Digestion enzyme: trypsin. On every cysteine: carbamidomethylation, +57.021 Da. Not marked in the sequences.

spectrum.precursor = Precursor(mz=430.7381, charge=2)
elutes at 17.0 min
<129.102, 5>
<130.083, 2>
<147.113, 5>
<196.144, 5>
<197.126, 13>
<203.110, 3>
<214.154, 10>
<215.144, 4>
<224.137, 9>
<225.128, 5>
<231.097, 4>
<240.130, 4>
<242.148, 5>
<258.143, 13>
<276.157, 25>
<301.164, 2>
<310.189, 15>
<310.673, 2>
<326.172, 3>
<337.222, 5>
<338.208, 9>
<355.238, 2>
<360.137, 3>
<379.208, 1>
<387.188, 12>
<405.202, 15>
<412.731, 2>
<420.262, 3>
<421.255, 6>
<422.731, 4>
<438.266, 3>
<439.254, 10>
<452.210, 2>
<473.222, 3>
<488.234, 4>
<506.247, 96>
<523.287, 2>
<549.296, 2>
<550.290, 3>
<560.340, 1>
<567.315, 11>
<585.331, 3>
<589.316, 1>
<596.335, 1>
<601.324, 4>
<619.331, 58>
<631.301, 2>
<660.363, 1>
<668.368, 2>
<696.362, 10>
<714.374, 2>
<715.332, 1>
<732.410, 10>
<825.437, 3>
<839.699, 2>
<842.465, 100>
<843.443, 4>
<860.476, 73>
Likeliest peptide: QLITEEK
Confidence: almost certain
Close rivals: nothing close
Chemical formula: C37H65N9O14; Calculated mass: 859.4651 Da; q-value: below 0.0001
Assigned peaks:
<129.102, 5> (y1-18)
<130.083, 2> (?)
<147.113, 5> (y1)
<196.144, 5> (?)
<197.126, 13> (?)
<203.110, 3> (?)
<214.154, 10> (a2)
<215.144, 4> (?)
<224.137, 9> (b2-18)
<225.128, 5> (?)
<231.097, 4> (internal-TE)
<240.130, 4> (?)
<242.148, 5> (b2)
<258.143, 13> (y2-18)
<276.157, 25> (y2)
<301.164, 2> (y5-18^2)
<310.189, 15> (?)
<310.673, 2> (?)
<326.172, 3> (?)
<337.222, 5> (b3-18)
<338.208, 9> (b3-17)
<355.238, 2> (b3)
<360.137, 3> (?)
<379.208, 1> (?)
<387.188, 12> (y3-18)
<405.202, 15> (y3)
<412.731, 2> (?)
<420.262, 3> (?)
<421.255, 6> (?)
<422.731, 4> (?)
<438.266, 3> (b4-18)
<439.254, 10> (b4-17)
<452.210, 2> (?)
<473.222, 3> (?)
<488.234, 4> (y4-18)
<506.247, 96> (y4)
<523.287, 2> (?)
<549.296, 2> (?)
<550.290, 3> (?)
<560.340, 1> (?)
<567.315, 11> (b5-18)
<585.331, 3> (b5)
<589.316, 1> (?)
<596.335, 1> (?)
<601.324, 4> (y5-18)
<619.331, 58> (y5)
<631.301, 2> (?)
<660.363, 1> (?)
<668.368, 2> (?)
<696.362, 10> (b6-18)
<714.374, 2> (b6)
<715.332, 1> (?)
<732.410, 10> (y6)
<825.437, 3> (?)
<839.699, 2> (?)
<842.465, 100> (?)
<843.443, 4> (?)
<860.476, 73> (precursor)